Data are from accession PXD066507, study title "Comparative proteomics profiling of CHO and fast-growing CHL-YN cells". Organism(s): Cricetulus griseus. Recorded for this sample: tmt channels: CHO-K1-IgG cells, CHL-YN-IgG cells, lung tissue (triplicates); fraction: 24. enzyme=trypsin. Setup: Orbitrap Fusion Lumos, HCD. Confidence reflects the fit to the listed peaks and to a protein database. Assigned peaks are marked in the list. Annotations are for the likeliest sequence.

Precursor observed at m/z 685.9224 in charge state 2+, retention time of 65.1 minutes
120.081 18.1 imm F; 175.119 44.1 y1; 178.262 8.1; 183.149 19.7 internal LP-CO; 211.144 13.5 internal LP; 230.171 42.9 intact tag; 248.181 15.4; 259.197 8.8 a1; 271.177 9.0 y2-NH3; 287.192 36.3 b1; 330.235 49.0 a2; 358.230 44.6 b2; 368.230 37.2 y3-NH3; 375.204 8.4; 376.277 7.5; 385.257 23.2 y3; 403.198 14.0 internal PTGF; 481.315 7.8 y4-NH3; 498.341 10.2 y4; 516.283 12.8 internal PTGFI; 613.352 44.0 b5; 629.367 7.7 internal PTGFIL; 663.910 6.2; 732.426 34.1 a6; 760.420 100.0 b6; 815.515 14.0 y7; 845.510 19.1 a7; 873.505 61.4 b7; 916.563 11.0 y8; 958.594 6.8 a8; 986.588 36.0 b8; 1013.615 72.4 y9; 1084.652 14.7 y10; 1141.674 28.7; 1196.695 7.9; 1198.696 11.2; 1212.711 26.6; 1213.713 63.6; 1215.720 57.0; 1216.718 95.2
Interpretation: [TMT6plex]-GAPTGFILPIR [secure]
Elemental formula: C62[13C]4H108N15[15N]O15
Calculated monoisotopic mass: 1369.8285 Da
Share of listed intensity explained: 71%
Bond coverage: 9 of 10
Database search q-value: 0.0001
Measured neutral mass: 1369.830 Da
Order not shown by the fragments: P9-I10